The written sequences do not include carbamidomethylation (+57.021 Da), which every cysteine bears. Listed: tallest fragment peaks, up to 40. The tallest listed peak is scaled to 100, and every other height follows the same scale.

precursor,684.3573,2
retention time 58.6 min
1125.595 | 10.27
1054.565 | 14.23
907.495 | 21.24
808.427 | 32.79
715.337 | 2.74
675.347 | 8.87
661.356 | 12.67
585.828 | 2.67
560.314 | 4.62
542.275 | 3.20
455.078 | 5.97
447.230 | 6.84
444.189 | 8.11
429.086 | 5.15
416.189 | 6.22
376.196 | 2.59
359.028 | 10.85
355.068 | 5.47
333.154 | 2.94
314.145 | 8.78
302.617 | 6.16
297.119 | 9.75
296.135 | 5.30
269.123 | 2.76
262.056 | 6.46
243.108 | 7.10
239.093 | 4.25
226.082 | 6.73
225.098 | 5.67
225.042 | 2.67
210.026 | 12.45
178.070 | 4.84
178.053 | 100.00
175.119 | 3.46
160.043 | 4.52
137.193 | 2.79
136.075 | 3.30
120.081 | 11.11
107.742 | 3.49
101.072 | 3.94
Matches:
* QNAFVFTIGSQR | 0.99
Elemental formula: C61H94N18O18
Monoisotopic mass: 1366.6993 Da
Precursor mass error: +0.5 ppm
Explained intensity: 49%
Bond coverage: 8 of 11
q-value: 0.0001
Taxon: Aspergillus brasiliensis
Observed mass: 1366.700 Da
Stretches of unproven order: Q1-N2, G9-Q11
Peaks accounted for: {"101.072": "a(1)", "120.081": "imm F", "175.119": "y(1)", "225.098": "b(2)-H2O", "226.082": "b(2)-NH3", "243.108": "b(2)", "296.135": "b(3)-H2O", "297.119": "b(3)-NH3", "314.145": "b(3)", "333.154": "NAF internal", "444.189": "b(4)-NH3", "447.230": "y(4)", "542.275": "b(5)-H2O", "560.314": "y(5)", "661.356": "y(6)", "675.347": "parent-H2O^2", "808.427": "y(7)", "907.495": "y(8)", "1054.565": "y(9)", "1125.595": "y(10)"}

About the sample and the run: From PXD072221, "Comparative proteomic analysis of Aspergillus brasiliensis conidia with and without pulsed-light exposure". Sample source (organism): Aspergillus brasiliensis CBS 101740. Sample details: strain: CBS 101740; material: conidia; treatment: untreated control; dose: 0 J/cm2. Digestion protease: trypsin. Acquisition was done on Q Exactive HF.